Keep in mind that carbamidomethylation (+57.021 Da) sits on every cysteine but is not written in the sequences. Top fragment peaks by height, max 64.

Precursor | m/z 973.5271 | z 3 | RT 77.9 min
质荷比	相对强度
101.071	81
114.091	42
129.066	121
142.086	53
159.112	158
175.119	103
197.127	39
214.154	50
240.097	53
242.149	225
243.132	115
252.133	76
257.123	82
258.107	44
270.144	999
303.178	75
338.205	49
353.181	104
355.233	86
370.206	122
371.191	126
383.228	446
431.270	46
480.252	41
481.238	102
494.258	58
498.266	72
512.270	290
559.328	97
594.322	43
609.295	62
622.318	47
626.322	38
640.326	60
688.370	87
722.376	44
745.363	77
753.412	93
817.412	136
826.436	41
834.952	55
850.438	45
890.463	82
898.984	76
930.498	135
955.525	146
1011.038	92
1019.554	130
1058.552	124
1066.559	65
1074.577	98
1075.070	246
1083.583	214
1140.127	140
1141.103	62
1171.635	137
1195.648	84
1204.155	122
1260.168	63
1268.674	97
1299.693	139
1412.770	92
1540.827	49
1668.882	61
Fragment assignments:
175.119 y1
303.178 y2
431.270 y3
559.328 y4
688.370 y5
817.412 y6
930.498 y7
1058.552 y8
1171.635 y9
1299.693 y10
1412.770 y11
1540.827 y12
1668.882 y13
834.952 y13^2
898.984 y14^2
955.525 y15^2
1019.554 y16^2
1083.583 y17^2
1140.127 y18^2
1204.155 y19^2
1268.674 y20^2
142.086 b1
270.144 b2
383.228 b3
512.270 b4
640.326 b5
753.412 b6
826.436 y13-NH3^2
890.463 y14-NH3^2
1011.038 y16-NH3^2
1074.577 y17-H2O^2
1075.070 y17-NH3^2
1195.648 y19-NH3^2
1260.168 y20-NH3^2
252.133 b2-H2O
494.258 b4-H2O
622.318 b5-H2O
114.091 a1
242.149 a2
355.233 a3
240.097 internal-EQ-H2O
243.132 internal-LE
257.123 internal-QQ
258.107 internal-EQ
353.181 internal-QLE-H2O
370.206 internal-QIQ
371.191 internal-QLE
498.266 internal-QIQQ
101.071 Q immonium
Match: [Formyl]-LQLEQIQQLQQQLQLQLEEQKQR [probable, 85%] / something else [unlikely, 15%]
Modifications: formylation on the N-terminus; Chemical formula: C125H212N38O42; Monoisotopic mass: 2917.5621 Da; Precursor mass error: -0.9 ppm; Share of listed intensity explained: 86%; Backbone bonds with an ion: 22 of 22; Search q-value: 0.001; Taxon: Mus musculus; Neutral mass: 2917.559 Da; Stretches of unproven order: none

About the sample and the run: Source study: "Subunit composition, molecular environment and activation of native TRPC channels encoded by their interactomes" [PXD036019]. The study's record names Mus musculus and Rattus norvegicus. The sample: material: brain plasma membrane-enriched fraction; genotype: TRPC1 knockout; treatment: affinity purification with anti-TRPC1 antibodies (1A+1B); extract: solubilised in ComplexioLyte CL-91. The protease here was trypsin.